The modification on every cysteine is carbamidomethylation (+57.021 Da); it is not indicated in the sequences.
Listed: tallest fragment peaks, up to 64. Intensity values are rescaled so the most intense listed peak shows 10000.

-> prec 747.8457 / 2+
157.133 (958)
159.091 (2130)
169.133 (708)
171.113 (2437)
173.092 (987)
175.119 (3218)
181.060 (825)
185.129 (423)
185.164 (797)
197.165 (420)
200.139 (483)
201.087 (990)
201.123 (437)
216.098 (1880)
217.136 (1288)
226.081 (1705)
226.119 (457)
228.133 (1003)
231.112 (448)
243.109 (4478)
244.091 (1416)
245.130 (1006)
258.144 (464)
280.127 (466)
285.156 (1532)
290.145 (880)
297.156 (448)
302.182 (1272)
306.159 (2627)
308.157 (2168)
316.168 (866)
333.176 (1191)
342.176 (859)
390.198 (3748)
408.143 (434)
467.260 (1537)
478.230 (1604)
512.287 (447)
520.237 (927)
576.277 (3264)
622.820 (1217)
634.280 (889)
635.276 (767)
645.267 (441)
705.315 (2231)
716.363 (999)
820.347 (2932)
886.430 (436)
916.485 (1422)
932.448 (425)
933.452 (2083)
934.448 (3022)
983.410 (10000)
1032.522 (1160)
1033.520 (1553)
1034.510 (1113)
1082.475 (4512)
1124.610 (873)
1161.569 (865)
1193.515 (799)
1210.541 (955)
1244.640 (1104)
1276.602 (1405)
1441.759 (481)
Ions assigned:
333.176	y3
390.198	y4
576.277	y5
705.315	y6
820.347	y7
983.410	y8
1082.475	y9
1210.541	y10
171.113	b2
285.156	b3
512.287	b5
258.144	y2-H2O
1193.515	y10-NH3
226.081	int GGE-H2O
244.091	int GGE
342.176	int NQV
408.143	int YDE
159.091	immonium W
Plausible peptides: {"GLNQVYDEWGGEK": 0.99}
Chemical formula: C66H95N17O23 | Precursor error: -1.2 ppm | Backbone bonds with an ion: 9 of 12 | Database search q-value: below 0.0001 | Observed mass: 1493.677 Da | Order taken from the database: G1-L2, G11-K13

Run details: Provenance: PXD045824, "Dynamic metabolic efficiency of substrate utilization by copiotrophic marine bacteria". Species listed for the study: Alteromonas macleodii and Ruegeria pomeroyi DSS-3. Recorded for this sample: strain: DSS-3; material: cells; medium: acetate. The peptides result from digestion with trypsin. The instrument used was Orbitrap Fusion.